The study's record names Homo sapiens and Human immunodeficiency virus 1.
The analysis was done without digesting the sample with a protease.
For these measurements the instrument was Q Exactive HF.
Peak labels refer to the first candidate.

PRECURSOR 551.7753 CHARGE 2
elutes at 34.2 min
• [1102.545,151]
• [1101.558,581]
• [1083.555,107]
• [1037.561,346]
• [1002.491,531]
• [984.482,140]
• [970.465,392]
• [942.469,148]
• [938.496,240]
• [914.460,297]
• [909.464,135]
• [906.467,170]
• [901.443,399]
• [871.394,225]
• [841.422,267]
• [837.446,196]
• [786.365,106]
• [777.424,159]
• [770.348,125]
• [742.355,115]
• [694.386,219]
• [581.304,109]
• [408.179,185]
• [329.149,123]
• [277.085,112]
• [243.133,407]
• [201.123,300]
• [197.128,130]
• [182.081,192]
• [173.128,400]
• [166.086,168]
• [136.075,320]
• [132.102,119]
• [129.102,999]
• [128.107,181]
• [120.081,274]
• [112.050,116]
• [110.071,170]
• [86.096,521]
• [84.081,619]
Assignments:
  84.081 K-NH3 immonium
  120.081 F immonium
  136.075 Y immonium
  166.086 y1
  329.149 y2
  786.365 y6
  914.460 y7
  984.482 y8-NH3
  1102.545 prec
Plausible peptides: {"TSKEAKEYF": "probable"}
Elemental formula: C50H75N11O17; Bonds covered: 4 of 8; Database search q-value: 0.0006; Organism: Homo sapiens